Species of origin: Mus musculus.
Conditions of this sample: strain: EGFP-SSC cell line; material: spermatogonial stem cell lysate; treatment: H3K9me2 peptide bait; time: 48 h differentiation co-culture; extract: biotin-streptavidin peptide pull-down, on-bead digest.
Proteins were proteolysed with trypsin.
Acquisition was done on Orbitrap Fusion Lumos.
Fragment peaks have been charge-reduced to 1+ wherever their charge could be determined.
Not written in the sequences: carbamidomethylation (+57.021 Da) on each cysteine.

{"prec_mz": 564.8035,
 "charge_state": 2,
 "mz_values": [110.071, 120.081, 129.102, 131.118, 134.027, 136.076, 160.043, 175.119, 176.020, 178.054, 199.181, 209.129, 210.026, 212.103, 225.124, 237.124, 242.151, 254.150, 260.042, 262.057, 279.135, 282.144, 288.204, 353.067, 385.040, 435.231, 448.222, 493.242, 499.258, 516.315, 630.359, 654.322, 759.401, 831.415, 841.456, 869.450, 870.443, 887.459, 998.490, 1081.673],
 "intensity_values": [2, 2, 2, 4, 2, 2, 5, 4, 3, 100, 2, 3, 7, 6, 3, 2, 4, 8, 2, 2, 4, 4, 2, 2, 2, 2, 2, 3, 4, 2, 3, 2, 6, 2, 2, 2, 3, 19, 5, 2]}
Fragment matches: 175.119: y1 | 288.204: y2 | 516.315: y4 | 630.359: y5 | 759.401: y6 | 887.459: y7 | 242.151: b2 | 869.450: y7-H2O | 435.231: y7-H2O²⁺ | 998.490: y8-NH3 | 225.124: b2-NH3
Best hit: LQQENS(+27.99)ILR - high, 90%
PTMs: formylation on S6
Theoretical neutral mass: 1127.5935 Da
Intensity explained: 21%
Bond coverage: 6 of 8
From protein: Ribosome-binding protein 1 (Rrbp1, Q99PL5)
Location: 1001-1009
Observed mass: 1127.592 Da